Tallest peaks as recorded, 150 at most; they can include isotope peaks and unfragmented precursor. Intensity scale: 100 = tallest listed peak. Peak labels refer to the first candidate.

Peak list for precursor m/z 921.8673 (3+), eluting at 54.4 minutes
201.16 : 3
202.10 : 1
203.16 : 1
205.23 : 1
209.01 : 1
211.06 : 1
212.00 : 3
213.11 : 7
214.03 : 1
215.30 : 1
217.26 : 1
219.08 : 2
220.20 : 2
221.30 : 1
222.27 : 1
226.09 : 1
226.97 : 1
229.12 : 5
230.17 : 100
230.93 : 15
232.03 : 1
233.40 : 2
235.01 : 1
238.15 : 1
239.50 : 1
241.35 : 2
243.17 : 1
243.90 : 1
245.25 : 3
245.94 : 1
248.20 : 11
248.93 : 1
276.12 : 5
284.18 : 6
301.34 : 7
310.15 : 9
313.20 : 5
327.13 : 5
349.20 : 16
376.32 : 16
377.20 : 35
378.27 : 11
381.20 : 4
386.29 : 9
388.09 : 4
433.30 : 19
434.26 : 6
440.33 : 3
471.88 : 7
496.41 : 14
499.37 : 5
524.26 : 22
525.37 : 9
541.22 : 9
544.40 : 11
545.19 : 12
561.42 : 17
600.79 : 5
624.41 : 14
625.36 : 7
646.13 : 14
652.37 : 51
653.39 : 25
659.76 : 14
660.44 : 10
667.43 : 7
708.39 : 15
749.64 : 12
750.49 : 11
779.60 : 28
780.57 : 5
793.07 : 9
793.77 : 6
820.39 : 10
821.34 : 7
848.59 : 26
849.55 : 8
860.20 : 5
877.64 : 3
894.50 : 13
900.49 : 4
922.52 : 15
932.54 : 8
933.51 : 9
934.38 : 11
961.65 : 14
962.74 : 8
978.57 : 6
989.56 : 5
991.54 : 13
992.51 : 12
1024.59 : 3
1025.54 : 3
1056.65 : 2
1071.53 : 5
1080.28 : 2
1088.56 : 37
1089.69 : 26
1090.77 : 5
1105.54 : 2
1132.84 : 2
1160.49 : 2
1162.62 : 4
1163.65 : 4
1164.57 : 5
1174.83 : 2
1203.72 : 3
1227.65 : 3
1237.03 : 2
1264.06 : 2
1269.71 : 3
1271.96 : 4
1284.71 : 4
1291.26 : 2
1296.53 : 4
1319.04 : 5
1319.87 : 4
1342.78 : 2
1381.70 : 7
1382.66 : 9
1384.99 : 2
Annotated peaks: 349.20: a1; 376.32: y1; 377.20: b1; 378.27: b1+i; 433.30: y2; 434.26: y2+i; 496.41: y7²⁺ or a2; 524.26: b2; 525.37: b2+i; 544.40: y3-NH3; 561.42: y3; 624.41: a3; 652.37: b3; 653.39: b3+i; 708.39: y4; 779.60: y5; 780.57: y5+i; 848.59: b5; 849.55: b5+i; 894.50: y6; 961.65: b6; 962.74: b6+i; 991.54: y7; 1056.65: y15²⁺; 1071.53: y8-NH3; 1088.56: y8; 1089.69: y8+i
Rank 1: (tmt)-FFQPVLK(tmt)PM(ox)LPPDAFQGK(tmt) (near certain)
Mass error: -0.0 ppm
Bond coverage: 13 of 17
Species: Mus musculus
Order not fixed by the main ion series: P4-V5, K7-L10

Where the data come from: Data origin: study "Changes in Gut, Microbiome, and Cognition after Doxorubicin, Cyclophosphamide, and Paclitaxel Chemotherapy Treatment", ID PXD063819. organism=Mus musculus. Protease for the digest: trypsin. What were the spectra measured on? Orbitrap Eclipse. Fragment masses are of low resolution, good to about 0.5 m/z.